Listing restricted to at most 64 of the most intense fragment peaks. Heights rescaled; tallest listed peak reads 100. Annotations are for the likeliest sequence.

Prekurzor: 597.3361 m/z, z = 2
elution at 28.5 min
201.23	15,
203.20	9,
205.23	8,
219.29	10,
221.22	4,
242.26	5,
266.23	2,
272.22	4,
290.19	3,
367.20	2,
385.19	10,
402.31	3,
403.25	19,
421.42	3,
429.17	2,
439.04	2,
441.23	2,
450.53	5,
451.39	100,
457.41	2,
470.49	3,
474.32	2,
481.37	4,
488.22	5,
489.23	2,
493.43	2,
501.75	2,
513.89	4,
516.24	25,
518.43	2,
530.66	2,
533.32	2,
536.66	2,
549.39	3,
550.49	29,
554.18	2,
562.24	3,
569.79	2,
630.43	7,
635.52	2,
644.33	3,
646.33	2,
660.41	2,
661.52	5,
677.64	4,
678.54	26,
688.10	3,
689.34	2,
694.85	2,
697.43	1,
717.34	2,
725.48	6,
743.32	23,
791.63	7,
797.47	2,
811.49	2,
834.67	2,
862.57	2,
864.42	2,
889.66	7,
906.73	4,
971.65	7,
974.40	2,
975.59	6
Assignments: 451.39 is y1, 550.49 is y2, 678.54 is y3, 791.63 is y4, 906.73 is y5, 201.23 is b2, 403.25 is b4, 516.24 is b5, 644.33 is b6, 743.32 is b7, 661.52 is y3-NH3, 889.66 is y5-NH3, 975.59 is y6-H2O, 385.19 is b4-H2O, 725.48 is b7-H2O
Top candidate: [+42.0106]-ASSDIQVK[+304.2054] 0.99
Mods: acetylation on the N-terminus and an iTRAQ 8-plex tag on K8
Chemical formula: C44[13C]7H88N13[15N]O18
Neutral mass: 1192.658 Da
Stretches of unproven order: A1-S2

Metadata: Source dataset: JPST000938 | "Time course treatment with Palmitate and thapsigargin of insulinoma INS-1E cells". Material from Rattus rattus was analysed. Sample conditions: material: INS-1E insulinoma cells; strain: INS-1E. The digesting enzyme was trypsin. Instrument: LTQ Orbitrap Velos; fragmentation: CID. Fragment tolerance: 0.5 m/z.